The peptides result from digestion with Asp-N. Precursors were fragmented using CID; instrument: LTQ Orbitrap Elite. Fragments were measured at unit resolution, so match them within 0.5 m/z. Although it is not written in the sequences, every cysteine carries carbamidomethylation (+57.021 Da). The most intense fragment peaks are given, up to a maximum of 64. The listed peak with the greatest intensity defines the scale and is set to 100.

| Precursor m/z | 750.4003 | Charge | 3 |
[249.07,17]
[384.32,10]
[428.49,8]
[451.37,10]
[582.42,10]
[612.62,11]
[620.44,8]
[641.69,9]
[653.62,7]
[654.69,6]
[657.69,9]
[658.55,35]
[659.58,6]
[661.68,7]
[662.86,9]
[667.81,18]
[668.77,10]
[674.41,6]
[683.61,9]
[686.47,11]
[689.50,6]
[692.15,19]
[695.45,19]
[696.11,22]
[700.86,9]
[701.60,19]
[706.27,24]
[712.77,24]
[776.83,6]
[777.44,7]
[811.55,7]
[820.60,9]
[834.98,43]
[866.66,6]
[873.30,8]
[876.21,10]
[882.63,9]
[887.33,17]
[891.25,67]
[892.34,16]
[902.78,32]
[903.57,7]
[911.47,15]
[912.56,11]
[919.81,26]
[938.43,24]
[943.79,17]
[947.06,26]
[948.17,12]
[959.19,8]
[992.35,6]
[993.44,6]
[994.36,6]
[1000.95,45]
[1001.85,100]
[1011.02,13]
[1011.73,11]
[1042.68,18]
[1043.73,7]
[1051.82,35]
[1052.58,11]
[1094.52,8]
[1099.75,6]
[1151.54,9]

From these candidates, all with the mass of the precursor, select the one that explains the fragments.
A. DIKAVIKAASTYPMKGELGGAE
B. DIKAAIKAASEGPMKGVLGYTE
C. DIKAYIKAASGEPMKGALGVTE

Option: B; peptide: DIKAAIKAASEGPMKGVLGYTE. b and y ions matched to peaks: 11 for A, 18 for B and 9 for C.

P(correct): 0.99
What each peak is: y2 at 249.07, b4 at 428.49, y5 at 582.42, b20³⁺ at 667.81, y20³⁺ at 674.41, b21³⁺ at 701.60, b8 at 811.55, y8 at 866.66, y17²⁺ at 876.21, b9 at 882.63, b18²⁺ at 891.25, y18²⁺ at 911.47, b19²⁺ at 919.81, y19²⁺ at 947.06, b20²⁺ at 1000.95, y20²⁺ at 1011.02, b21-H2O²⁺ at 1042.68, b21²⁺ at 1051.82, y10 at 1094.52, y11 at 1151.54